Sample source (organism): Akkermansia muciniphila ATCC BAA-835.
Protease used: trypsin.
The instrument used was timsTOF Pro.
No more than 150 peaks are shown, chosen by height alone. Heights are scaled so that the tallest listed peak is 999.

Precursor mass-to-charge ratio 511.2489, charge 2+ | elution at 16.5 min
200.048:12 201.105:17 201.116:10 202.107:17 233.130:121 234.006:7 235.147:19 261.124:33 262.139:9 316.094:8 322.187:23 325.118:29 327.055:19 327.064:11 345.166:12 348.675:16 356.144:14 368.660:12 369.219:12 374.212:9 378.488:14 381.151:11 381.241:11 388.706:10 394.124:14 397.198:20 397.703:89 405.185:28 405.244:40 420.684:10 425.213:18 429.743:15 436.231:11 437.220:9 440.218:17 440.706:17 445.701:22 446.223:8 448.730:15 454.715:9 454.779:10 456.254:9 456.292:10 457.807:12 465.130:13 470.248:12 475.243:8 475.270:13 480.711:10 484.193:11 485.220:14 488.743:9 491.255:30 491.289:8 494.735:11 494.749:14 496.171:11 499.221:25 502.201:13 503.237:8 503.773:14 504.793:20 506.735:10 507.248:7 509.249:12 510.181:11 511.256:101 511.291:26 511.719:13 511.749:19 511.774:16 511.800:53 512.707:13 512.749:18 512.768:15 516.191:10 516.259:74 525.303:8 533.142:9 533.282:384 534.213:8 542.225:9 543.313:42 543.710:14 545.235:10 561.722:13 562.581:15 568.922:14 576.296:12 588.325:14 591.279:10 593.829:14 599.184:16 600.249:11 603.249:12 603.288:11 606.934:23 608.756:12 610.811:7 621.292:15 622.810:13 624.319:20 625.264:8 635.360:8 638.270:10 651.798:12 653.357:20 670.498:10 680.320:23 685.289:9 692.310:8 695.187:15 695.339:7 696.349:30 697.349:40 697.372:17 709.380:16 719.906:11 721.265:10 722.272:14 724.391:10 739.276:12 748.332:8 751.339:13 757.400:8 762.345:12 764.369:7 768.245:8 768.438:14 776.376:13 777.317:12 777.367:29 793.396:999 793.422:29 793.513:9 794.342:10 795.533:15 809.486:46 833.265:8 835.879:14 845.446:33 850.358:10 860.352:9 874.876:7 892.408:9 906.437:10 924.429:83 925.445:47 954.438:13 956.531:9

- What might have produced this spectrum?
  1. PMPYPNFR (prob. 0.99)

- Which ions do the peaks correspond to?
  y6 = 793.396, y4 = 533.282, y7 = 924.429, y4-NH3 = 516.259, PY internal = 261.124, y5 = 696.349, y2 = 322.187, y6 2+ = 397.198, a2 = 201.105, y5 2+ = 348.675, y6-NH3 = 776.376, y3 = 436.231